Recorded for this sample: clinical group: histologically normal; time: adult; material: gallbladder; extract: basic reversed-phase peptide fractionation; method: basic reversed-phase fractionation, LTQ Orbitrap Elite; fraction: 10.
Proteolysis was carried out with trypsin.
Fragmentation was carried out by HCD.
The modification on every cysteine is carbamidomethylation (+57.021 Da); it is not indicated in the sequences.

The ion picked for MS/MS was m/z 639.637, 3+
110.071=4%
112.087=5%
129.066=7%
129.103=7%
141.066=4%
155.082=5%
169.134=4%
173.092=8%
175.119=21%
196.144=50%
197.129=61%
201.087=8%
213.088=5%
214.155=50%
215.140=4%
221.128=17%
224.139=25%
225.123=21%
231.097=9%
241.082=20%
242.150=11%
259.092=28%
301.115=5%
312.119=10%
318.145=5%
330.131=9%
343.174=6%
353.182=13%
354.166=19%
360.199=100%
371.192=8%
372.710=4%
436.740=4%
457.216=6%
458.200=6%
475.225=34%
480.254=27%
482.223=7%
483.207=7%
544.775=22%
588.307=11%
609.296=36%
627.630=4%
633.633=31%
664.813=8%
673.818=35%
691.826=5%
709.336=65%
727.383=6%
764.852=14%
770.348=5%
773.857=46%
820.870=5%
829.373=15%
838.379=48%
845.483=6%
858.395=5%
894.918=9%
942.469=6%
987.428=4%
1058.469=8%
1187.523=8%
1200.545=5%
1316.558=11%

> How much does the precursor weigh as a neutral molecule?
1915.889 Da = 3 × (m/z − 1.00728).

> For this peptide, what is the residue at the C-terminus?
It is arginine (R).

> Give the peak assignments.
175.119 [y1] | 360.199 [y3] | 475.225 [y4] | 588.307 [y5] | 372.710 [y6++] | 436.740 [y7++] | 480.254 [y8++] | 544.775 [y9++] | 609.296 [y10++] | 673.818 [y11++] | 709.336 [y12++] | 773.857 [y13++] | 838.379 [y14++] | 894.918 [y15++] | 242.150 [b2] | 371.192 [b3] | 343.174 [y3-NH3] | 457.216 [y4-H2O] | 458.200 [y4-NH3] | 727.383 [y6-NH3] | 942.469 [y8-NH3] | 664.813 [y11-H2O++] | 764.852 [y13-H2O++] | 224.139 [b2-H2O] | 225.123 [b2-NH3] | 353.182 [b3-H2O] | 354.166 [b3-NH3] | 482.223 [b4-H2O] | 483.207 [b4-NH3] | 770.348 [b13-H2O++] | 214.155 [a2] | 633.633 [prec-H2O+++] | 173.092 [internal-EA-CO] | 201.087 [internal-EA] | 231.097 [internal-EE-CO] | 241.082 [internal-EE-H2O] | 259.092 [internal-EE] | 301.115 [internal-N(deam)AN] | 312.119 [internal-EEA-H2O] | 330.131 [internal-EEA] | 112.087 [imm R-NH3]

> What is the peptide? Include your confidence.
1) QLEEAEEESQRIN(deam)ANR, 0.98

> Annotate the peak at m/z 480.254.
The peak at m/z 480.254 is y8++: the last 8 residues (SQRINANR), charge 2+.

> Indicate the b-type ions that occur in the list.
b2 and b3.

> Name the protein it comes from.
Myosin-11 (MYH11, P35749), residues 1885 to 1900.